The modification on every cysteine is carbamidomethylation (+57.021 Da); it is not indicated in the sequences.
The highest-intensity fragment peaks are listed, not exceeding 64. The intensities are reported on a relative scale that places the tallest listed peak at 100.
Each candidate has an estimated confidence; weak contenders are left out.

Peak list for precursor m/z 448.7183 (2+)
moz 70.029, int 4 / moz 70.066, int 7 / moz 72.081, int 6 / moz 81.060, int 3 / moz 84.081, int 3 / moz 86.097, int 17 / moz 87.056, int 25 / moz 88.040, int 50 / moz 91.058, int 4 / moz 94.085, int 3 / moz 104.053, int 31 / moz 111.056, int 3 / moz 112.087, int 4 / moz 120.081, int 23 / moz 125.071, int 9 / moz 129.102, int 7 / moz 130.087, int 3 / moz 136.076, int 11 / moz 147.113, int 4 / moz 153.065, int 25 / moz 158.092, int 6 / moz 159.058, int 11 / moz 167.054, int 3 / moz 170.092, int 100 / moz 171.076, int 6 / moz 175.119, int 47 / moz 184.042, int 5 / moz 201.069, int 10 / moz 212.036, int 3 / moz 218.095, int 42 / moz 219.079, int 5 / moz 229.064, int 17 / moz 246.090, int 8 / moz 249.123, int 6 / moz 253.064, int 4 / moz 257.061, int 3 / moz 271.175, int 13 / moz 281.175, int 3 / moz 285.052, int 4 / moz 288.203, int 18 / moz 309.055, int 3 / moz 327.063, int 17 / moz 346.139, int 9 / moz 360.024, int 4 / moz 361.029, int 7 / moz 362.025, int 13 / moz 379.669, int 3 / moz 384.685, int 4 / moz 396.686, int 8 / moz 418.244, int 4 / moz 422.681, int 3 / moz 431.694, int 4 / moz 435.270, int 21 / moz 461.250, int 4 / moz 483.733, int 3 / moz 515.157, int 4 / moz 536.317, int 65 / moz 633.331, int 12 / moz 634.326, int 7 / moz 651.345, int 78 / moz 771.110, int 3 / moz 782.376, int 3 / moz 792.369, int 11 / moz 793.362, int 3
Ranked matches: {"NMDTFIR": 0.99}
Molecular formula: C38H61N11O12S | Share of listed intensity explained: 57% | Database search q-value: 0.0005 | From protein: Uncharacterized protein (ASPBRDRAFT_119451, A0A1L9USW0) | Measured neutral mass: 895.422 Da
Matched peaks: imm(L/I) 86.097, a1 87.056, imm(D) 88.040, imm(M) 104.053, imm(R-17) 112.087, imm(F) 120.081, y1-17 158.092, y1 175.119, a2 218.095, b2-17 229.064, b2 246.090, int(TF) 249.123, y2-17 271.175, y2 288.203, y3-17 418.244, y3 435.270, y4 536.317, y5-18 633.331, y5 651.345

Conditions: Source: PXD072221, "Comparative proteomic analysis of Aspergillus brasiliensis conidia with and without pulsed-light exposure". Species of origin: Aspergillus brasiliensis CBS 101740. Experimental condition: strain: CBS 101740; material: conidia; treatment: pulsed light; dose: 1.24 J/cm2. Digested with trypsin. The spectra were recorded on Q Exactive HF.